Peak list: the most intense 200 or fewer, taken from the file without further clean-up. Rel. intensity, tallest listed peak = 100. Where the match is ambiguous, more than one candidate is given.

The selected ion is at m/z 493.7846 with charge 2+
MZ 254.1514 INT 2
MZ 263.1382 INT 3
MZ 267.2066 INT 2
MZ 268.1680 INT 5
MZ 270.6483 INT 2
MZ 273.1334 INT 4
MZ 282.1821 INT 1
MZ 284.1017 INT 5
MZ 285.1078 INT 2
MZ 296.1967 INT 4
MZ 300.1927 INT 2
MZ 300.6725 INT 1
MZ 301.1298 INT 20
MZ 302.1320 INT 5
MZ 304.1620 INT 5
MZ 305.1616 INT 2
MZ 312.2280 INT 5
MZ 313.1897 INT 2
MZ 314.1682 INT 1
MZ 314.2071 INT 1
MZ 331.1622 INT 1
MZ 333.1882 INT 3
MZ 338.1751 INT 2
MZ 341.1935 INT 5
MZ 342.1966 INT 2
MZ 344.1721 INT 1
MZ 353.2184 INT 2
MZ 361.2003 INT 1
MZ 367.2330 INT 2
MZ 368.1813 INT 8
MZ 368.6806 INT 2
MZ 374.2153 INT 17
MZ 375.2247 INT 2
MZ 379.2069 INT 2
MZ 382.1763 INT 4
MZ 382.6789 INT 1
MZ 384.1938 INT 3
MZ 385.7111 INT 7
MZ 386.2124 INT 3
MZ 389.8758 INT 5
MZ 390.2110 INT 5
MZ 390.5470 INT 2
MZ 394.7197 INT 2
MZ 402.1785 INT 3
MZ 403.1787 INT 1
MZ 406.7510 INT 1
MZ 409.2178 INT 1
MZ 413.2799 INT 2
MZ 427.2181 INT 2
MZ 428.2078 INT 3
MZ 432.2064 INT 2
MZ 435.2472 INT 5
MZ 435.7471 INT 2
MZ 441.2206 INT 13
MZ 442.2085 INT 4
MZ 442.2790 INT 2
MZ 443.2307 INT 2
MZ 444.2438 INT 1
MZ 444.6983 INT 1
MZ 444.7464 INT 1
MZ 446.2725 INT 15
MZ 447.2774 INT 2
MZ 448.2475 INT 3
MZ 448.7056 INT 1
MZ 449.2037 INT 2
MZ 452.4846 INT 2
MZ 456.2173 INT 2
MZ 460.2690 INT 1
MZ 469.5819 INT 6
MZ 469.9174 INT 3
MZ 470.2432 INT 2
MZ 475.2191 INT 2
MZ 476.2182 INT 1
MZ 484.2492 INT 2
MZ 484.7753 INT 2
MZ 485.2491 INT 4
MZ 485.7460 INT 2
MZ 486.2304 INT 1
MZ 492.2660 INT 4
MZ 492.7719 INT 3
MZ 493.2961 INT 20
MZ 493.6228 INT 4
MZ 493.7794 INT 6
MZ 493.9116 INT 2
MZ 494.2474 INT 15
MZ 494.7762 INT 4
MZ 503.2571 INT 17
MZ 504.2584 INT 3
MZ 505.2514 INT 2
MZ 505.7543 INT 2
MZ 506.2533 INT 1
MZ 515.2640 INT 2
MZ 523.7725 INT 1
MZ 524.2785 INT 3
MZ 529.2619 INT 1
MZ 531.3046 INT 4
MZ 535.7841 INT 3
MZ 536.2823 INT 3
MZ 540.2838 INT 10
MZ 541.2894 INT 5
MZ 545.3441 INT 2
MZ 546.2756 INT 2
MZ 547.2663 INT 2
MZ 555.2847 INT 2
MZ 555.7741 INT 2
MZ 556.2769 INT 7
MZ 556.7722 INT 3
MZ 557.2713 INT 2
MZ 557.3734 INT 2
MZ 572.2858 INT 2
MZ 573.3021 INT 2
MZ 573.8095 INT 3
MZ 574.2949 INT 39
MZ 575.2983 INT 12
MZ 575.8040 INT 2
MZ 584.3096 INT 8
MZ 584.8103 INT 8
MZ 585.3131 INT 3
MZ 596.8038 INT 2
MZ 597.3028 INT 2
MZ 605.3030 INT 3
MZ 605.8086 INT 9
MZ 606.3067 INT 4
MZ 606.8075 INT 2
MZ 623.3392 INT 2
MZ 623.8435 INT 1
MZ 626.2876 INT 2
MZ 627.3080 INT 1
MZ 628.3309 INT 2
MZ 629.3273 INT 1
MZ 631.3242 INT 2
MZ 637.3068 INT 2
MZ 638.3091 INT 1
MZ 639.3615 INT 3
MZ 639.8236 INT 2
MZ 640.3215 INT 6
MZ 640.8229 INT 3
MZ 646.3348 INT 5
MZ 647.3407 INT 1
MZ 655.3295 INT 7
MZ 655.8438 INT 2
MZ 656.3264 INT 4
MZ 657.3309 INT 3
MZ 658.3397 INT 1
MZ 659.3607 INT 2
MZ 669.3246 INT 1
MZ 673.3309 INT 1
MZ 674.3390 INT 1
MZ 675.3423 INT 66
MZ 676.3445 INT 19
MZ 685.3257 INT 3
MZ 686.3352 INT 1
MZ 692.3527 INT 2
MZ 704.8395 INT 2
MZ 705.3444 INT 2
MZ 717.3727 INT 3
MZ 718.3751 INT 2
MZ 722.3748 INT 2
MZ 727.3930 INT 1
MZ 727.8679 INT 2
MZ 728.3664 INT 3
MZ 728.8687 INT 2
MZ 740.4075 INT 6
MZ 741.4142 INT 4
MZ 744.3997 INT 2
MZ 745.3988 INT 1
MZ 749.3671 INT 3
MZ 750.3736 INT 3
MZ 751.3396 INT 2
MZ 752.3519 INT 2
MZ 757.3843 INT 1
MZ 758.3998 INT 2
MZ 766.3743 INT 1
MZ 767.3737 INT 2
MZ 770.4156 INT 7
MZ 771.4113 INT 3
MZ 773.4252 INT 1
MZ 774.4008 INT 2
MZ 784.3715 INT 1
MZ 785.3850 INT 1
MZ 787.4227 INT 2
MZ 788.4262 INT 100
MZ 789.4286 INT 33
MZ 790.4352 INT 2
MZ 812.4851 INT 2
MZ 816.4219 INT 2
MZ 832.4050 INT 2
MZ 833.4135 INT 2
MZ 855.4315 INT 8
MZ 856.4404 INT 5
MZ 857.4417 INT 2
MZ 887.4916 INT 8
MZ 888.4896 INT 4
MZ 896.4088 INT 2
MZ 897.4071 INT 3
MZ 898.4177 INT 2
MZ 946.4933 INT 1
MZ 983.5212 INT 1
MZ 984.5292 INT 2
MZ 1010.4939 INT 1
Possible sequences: {"VVLTAEGAAR": "high, 99%"}
Calculated monoisotopic mass: 985.5556 Da; Error: -1.0 ppm; Matched intensity: 41%; Backbone bonds with an ion: 6 of 9; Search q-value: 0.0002; Protein: Isoleucine--tRNA ligase (ileS, A0AAE6FV03); Location: 875-884; Species: Myxococcus xanthus; Measured neutral mass: 985.555 Da; Order not fixed by the main ion series: G7-R10
Fragment assignments: 296.1967 is internal-VLT-H2O, 312.2280 is b3+, 314.2071 is internal-VLT, 338.1751 is y7++, 374.2153 is y4+, 385.7111 is y8-H2O++, 386.2124 is y8-H2O++ isotope, 394.7197 is y8++, 413.2799 is b4+, 435.2472 is y9-H2O++, 435.7471 is y9-H2O++ isotope, 484.7753 is prec-H2O++, 485.2491 is y5-H2O+, 486.2304 is y5-NH3+, 503.2571 is y5+, 504.2584 is y5+ isotope, 574.2949 is y6+, 575.2983 is y6+ isotope, 675.3423 is y7+, 676.3445 is y7+ isotope, 770.4156 is y8-H2O+, 788.4262 is y8+, 789.4286 is y8+ isotope, 790.4352 is y8+ 2nd isotope, 887.4916 is y9+, 888.4896 is y9+ isotope
Another precursor seems to contribute: YHTLGTEPSKDTVVHER, charge 4, m/z 493.00; its peaks: 301.1298 is b2+, 304.1620 is y2+, 402.1785 is b3+, 441.2206 is y3+, 515.2640 is b4+, 572.2858 is b5+, 639.3615 is y5+, 673.3309 is b6+, 740.4075 is y6+, 855.4315 is y7+, 983.5212 is y8+

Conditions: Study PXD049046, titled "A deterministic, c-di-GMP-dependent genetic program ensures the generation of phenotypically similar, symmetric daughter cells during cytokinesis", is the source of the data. Source organism: Myxococcus xanthus. Conditions of this sample: material: cells; treatment: biotin 100 µM and cephalexin 35 µg/ml; time: 4 h; medium: 1% CTT liquid medium; extract: streptavidin enrichment of biotinylated proteins, on-bead tryptic digest. The digestion used trypsin. The measurements used Orbitrap Exploris 480 as the mass spectrometer and HCD for fragmentation.